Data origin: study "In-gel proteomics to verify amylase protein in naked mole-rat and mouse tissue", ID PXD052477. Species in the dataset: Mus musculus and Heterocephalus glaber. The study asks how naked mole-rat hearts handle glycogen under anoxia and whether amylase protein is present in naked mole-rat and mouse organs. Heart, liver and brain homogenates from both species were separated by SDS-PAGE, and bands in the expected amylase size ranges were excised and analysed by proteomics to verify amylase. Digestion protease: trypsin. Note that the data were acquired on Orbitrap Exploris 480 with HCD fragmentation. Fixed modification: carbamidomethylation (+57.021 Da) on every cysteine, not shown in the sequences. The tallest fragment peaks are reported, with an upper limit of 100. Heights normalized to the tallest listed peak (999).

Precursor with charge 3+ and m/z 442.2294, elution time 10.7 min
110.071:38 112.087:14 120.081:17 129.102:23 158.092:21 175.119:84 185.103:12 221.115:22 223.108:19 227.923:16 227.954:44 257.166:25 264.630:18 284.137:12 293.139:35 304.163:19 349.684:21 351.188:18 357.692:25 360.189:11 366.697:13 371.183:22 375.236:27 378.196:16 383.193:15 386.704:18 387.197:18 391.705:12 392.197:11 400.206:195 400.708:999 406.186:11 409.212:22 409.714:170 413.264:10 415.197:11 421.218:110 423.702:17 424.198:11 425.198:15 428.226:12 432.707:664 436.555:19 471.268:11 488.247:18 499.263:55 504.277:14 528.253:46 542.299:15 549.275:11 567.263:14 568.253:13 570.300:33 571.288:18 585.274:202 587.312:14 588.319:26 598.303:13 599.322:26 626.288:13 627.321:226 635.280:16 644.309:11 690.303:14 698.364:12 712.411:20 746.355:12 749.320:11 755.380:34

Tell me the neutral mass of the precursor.
Using (m/z − 1.00728) × 3, the mass is 1323.666 Da.

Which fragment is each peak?
110.071 [imm(H)] | 112.087 [imm(R-NH3)] | 158.092 [y1-NH3] | 175.119 [y1] | 221.115 [y3^2] | 264.630 [y4^2] | 284.137 [y5-H2O^2] | 293.139 [y5^2] | 304.163 [y2] | 349.684 [y6^2] | 378.196 [y7^2] | 424.198 [y3-NH3] | 428.226 [b4] | 436.555 [prec-NH3^3] | 471.268 [a5] | 499.263 [b5] | 528.253 [y4] | 567.263 [y5-H2O] | 568.253 [y5-NH3] | 570.300 [b6] | 585.274 [y5] | 599.322 [a7] | 627.321 [b7] | 698.364 [y6] | 755.380 [y7]

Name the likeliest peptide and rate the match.
ERAAAAGLGSHER
Confidence: confident
Runners-up: none in contention

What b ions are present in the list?
b4, b5, b6 and b7.